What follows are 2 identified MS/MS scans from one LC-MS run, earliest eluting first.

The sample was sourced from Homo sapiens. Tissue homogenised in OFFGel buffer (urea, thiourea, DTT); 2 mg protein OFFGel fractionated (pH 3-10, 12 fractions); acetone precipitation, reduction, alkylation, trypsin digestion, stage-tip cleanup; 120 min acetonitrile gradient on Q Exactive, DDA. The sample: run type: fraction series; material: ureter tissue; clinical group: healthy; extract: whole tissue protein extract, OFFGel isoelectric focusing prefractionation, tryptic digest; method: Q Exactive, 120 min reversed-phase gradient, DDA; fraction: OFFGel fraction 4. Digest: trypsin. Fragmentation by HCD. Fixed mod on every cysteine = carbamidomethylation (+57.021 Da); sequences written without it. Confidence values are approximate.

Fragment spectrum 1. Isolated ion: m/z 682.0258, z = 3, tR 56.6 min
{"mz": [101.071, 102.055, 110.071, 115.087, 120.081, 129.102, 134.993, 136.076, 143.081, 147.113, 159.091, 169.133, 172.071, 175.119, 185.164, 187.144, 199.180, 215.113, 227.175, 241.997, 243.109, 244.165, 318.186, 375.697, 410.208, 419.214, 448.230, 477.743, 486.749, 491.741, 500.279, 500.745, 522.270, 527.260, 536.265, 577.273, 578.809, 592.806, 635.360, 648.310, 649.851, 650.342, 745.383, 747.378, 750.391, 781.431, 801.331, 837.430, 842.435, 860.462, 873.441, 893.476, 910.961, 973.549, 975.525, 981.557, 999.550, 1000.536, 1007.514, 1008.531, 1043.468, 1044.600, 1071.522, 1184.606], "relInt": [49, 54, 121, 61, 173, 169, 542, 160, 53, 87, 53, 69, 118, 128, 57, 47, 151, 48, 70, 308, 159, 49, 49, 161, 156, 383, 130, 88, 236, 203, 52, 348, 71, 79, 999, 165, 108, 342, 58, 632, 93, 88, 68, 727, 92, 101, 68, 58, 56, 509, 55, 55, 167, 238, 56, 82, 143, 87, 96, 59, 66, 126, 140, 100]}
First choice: LREVHDSYALLVAESWR - 99%
Chemical formula: C92H142N26O27 | Theoretical neutral mass: 2043.0538 Da | Precursor mass error: +0.9 ppm
Explained peaks:
ion	m/z
imm(E)	102.06
imm(H)	110.07
imm(Y)	136.08
imm(W)	159.09
y1	175.12
int. LL-CO	199.18
int. LL	227.18
b5(2+)	318.19
b6(2+)	375.70
b7-H2O(2+)	410.21
b7(2+)	419.21
y3	448.23
b8-H2O(2+)	491.74
b8(2+)	500.75
b9-H2O(2+)	527.26
b9(2+)	536.27
y4	577.27
b10(2+)	592.81
b5	635.36
y5	648.31
y6	747.38
b6	750.39
b7	837.43
b15(2+)	842.44
y7	860.46
y8	973.55
b9	1071.52
b10	1184.61

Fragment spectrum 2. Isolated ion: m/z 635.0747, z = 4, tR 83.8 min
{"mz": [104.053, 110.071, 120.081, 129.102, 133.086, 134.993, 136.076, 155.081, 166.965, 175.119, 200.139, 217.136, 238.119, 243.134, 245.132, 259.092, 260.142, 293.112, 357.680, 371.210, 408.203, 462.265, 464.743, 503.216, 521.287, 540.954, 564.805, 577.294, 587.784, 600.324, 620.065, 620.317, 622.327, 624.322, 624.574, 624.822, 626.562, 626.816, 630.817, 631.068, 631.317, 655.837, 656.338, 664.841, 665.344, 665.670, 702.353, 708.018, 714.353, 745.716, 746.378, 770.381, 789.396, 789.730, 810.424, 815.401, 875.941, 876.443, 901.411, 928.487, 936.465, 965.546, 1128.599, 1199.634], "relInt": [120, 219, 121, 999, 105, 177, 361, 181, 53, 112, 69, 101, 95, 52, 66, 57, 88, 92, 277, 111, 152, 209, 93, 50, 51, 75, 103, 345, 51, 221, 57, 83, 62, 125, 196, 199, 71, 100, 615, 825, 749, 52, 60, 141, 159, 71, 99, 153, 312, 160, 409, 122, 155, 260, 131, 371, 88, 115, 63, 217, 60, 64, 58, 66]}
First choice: (carb)-KMLEEIMKYEASILTHDSSIR - 99%
Chemical formula: C109H181N29O36S2 | Theoretical neutral mass: 2536.2665 Da | Precursor mass error: +1.2 ppm
Explained peaks:
ion	m/z
imm(M)	104.05
imm(H)	110.07
imm(Y)	136.08
y1	175.12
int. ML-CO	217.14
int. LE	243.13
int. ML	245.13
int. EE	259.09
int. MK	260.14
int. YE	293.11
y6(2+)	357.68
y7(2+)	408.20
y4	462.27
y8(2+)	464.74
int. MLEE	503.22
y9(2+)	521.29
y10(2+)	564.81
y5	577.29
y11(2+)	600.32
p-NH3(4+)	630.82
p-NH3(4+) isotope	631.07
p-NH3(4+) 2nd isotope	631.32
y12-H2O(2+)	655.84
y12-NH3(2+)	656.34
y12(2+)	664.84
y12(2+) isotope	665.34
y18(3+)	708.02
y6	714.35
y19(3+)	745.72
y13(2+)	746.38
b6-NH3	770.38
y20(3+)	789.40
y20(3+) isotope	789.73
y14(2+)	810.42
y7	815.40
y15(2+)	875.94
y15(2+) isotope	876.44
b7-NH3	901.41
y8	928.49
y10	1128.60
y11	1199.63